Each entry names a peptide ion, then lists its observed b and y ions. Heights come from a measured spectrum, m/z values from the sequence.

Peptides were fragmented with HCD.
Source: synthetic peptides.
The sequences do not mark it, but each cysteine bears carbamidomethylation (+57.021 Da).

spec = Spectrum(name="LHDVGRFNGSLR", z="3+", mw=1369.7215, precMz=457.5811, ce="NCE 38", data={
    175.119: (61, "y_1"),
    233.126: (39, "b_4^2"),
    251.150: (32, "b_2"),
    288.203: (4, "y_2"),
    366.177: (5, "b_3"),
    375.235: (4, "y_3"),
    432.257: (10, "y_4"),
    453.749: (15, "y_8^2"),
    503.283: (95, "y_9^2"),
    546.299: (13, "y_5"),
    560.797: (100, "y_10^2"),
    629.326: (14, "y_11^2"),
    693.368: (16, "y_6"),
    849.469: (2, "y_7")
})

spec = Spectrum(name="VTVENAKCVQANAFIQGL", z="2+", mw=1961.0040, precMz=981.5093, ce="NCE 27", data={
    132.102: (9, "y_1"),
    189.123: (2, "y_2"),
    201.123: (6, "b_2"),
    317.182: (64, "y_3"),
    429.234: (8, "b_4"),
    430.266: (27, "y_4"),
    543.277: (5, "b_5"),
    565.287: (3, "b_10^2"),
    577.334: (14, "y_5"),
    600.806: (7, "b_11^2"),
    614.314: (13, "b_6"),
    648.372: (6, "y_6"),
    657.827: (21, "b_12^2"),
    693.346: (100, "b_13^2"),
    742.409: (6, "b_7"),
    762.414: (5, "y_7"),
    766.880: (24, "b_14^2"),
    823.422: (9, "b_15^2"),
    833.452: (7, "y_8"),
    887.451: (6, "b_16^2"),
    902.440: (11, "b_8"),
    915.962: (15, "b_17^2"),
    961.510: (8, "y_9"),
    1001.508: (25, "b_9"),
    1129.567: (19, "b_10"),
    1200.604: (17, "b_11"),
    1314.647: (10, "b_12"),
    1348.704: (3, "y_12"),
    1385.684: (14, "b_13"),
    1419.741: (1, "y_13"),
    1532.753: (10, "b_14"),
    1533.784: (11, "y_14"),
    1645.837: (10, "b_15")
})

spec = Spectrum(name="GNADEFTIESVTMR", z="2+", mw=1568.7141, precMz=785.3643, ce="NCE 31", data={
    172.072: (40, "b_2"),
    175.119: (15, "y_1"),
    243.109: (14, "b_3"),
    306.159: (6, "y_2"),
    358.136: (7, "b_4"),
    407.207: (19, "y_3"),
    487.178: (7, "b_5"),
    506.276: (9, "y_4"),
    542.279: (1, "y_9^2"),
    593.308: (41, "y_5"),
    634.247: (3, "b_6"),
    722.350: (70, "y_6"),
    735.294: (2, "b_7"),
    835.434: (55, "y_7"),
    936.482: (100, "y_8"),
    1083.550: (72, "y_9"),
    1212.593: (27, "y_10"),
    1327.620: (29, "y_11"),
    1398.657: (9, "y_12")
})

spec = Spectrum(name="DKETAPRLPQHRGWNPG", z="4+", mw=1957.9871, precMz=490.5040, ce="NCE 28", data={
    173.092: (53, "y_2"),
    244.129: (7, "b_2"),
    287.135: (1, "y_3"),
    373.172: (5, "b_3"),
    425.226: (1, "b_11^3"),
    456.251: (1, "b_8^2"),
    472.253: (1, "y_12^3"),
    474.219: (1, "b_4"),
    545.257: (1, "b_5"),
    558.294: (15, "b_14^3"),
    568.807: (1, "b_10^2"),
    572.629: (1, "y_15^3"),
    581.299: (11, "y_10^2"),
    596.308: (100, "b_15^3"),
    615.327: (1, "y_16^3"),
    707.876: (19, "y_12^2"),
    715.387: (1, "b_12^2")
})

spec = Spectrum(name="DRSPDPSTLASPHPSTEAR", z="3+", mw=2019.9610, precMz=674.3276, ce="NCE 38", data={
    175.119: (21, "y_1"),
    246.156: (18, "y_2"),
    272.135: (8, "b_2"),
    399.199: (10, "y_7^2"),
    456.220: (10, "b_4"),
    563.278: (10, "y_5"),
    571.247: (57, "b_5"),
    660.331: (100, "y_6"),
    668.300: (6, "b_6"),
    797.390: (9, "y_7"),
    856.380: (17, "b_8"),
    894.443: (34, "y_8"),
    969.464: (6, "b_9"),
    981.475: (19, "y_9"),
    1040.501: (9, "b_10"),
    1052.512: (11, "y_10"),
    1127.533: (14, "b_11")
})

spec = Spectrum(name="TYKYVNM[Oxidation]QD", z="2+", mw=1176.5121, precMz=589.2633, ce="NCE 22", data={
    134.045: (5, "y_1"),
    262.103: (33, "y_2"),
    265.118: (55, "b_2"),
    385.198: (1, "b_6^2"),
    393.213: (26, "b_3"),
    409.139: (26, "y_3"),
    457.208: (2, "y_7^2"),
    458.715: (30, "b_7^2"),
    522.745: (50, "b_8^2"),
    523.182: (84, "y_4"),
    538.740: (4, "y_8^2"),
    556.277: (19, "b_4"),
    622.250: (9, "y_5"),
    655.345: (94, "b_5"),
    769.388: (24, "b_6"),
    785.313: (54, "y_6"),
    913.408: (100, "y_7"),
    916.423: (36, "b_7"),
    1044.482: (3, "b_8"),
    1076.472: (5, "y_8")
})

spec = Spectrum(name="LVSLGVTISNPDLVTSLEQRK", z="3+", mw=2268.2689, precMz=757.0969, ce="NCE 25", data={
    147.113: (1, "y_1"),
    213.160: (38, "b_2"),
    300.192: (26, "b_3"),
    303.214: (1, "y_2"),
    413.276: (4, "b_4"),
    431.272: (3, "y_3"),
    470.297: (12, "b_5"),
    480.777: (1, "y_8^2"),
    537.319: (1, "y_9^2"),
    560.315: (2, "y_4"),
    569.366: (8, "b_6"),
    643.359: (10, "y_11^2"),
    670.413: (3, "b_7"),
    673.399: (1, "y_5"),
    700.381: (12, "y_12^2"),
    743.897: (44, "y_13^2"),
    760.431: (2, "y_6"),
    783.497: (1, "b_8"),
    800.439: (30, "y_14^2"),
    850.963: (100, "y_15^2"),
    861.479: (6, "y_7"),
    900.497: (24, "y_16^2"),
    929.007: (84, "y_17^2"),
    960.547: (2, "y_8"),
    985.549: (14, "y_18^2"),
    1029.066: (53, "y_19^2"),
    1073.631: (2, "y_9"),
    1078.600: (2, "y_20^2"),
    1285.711: (6, "y_11"),
    1399.754: (1, "y_12"),
    1486.786: (2, "y_13")
})